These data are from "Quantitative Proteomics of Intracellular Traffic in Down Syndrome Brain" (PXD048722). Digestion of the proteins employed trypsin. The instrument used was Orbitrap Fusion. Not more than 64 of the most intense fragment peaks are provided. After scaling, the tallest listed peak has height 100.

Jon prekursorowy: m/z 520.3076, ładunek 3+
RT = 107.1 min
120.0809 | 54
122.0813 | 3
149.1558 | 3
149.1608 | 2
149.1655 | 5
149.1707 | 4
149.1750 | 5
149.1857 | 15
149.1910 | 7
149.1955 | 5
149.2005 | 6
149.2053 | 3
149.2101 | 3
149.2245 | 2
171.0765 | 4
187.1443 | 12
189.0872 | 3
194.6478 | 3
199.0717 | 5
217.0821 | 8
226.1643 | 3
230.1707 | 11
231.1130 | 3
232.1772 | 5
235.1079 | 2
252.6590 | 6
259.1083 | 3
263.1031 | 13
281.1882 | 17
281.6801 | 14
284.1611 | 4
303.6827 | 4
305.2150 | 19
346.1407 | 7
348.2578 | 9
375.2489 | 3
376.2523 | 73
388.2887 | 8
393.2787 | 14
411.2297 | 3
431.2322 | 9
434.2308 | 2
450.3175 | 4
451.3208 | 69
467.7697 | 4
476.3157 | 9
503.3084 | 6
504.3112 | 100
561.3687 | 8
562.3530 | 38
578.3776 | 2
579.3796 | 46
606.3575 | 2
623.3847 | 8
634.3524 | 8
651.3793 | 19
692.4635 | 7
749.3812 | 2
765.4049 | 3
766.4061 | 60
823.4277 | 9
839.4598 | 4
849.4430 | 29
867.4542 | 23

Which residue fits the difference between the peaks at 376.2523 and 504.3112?
Difference 128.0589, in line with glutamine (Q) (residue mass 128.0586).

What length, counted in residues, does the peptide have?
8 residues in total.

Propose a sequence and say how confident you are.
(+304.21)-AQFDTLQK(+304.21) (0.99)

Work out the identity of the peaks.
immonium F 120.0809, internal-DT-CO 189.0872, internal-DT-H2O 199.0717, internal-DT 217.0821, y1 2+ 226.1643, internal-FD-CO 235.1079, internal-FD 263.1031, y2-NH3 2+ 281.6801, intact tag 305.2150, a1 348.2578, b1 376.2523, y1 451.3208, a2 476.3157, b2 504.3112, y2-H2O 561.3687, y2-NH3 562.3530, y2 579.3796, a3 623.3847, b3-NH3 634.3524, b3 651.3793, y3 692.4635, b4-NH3 749.3812, b4 766.4061, a5 839.4598, b5-H2O 849.4430, b5 867.4542

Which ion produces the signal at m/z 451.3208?
You are looking at y1 at m/z 451.3208, which corresponds to the last residue (K), charge 1+.

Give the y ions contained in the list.
y1, y2 and y3.

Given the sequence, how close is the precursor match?
Against the calculated m/z of 520.3077, the error is -0.1 ppm.